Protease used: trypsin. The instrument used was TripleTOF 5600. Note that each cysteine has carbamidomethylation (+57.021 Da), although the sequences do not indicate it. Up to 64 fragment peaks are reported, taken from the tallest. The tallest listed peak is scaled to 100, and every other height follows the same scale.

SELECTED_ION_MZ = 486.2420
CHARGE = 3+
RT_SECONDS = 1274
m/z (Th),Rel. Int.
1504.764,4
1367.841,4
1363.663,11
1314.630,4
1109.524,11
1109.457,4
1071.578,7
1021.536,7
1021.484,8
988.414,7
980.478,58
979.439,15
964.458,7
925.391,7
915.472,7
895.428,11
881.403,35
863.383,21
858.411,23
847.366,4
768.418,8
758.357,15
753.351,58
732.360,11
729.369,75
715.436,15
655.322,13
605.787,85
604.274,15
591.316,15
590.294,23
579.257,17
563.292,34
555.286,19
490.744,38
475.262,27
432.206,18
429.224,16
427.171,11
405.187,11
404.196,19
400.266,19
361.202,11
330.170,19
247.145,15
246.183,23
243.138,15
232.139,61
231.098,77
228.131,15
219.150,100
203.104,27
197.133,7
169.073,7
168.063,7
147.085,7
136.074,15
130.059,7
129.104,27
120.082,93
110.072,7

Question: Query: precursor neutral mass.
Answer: It comes to 1455.704 Da, via (m/z − 1.00728) × 3.

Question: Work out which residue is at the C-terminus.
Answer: R (arginine).

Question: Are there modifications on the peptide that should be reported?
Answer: No.

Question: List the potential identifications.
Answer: FVTEVQYDKDGR (0.99)

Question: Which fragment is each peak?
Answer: 232.139: y2; 475.262: y4; 590.294: y5; 753.351: y6; 881.403: y7; 980.478: y8; 490.744: y8++; 1109.524: y9; 605.787: y10++; 404.196: y10+++; 655.322: y11++; 247.145: b2; 432.206: y7-H2O++; 219.150: a2; 203.104: int TE-CO; 231.098: int TE; 120.082: F immonium; 136.074: Y immonium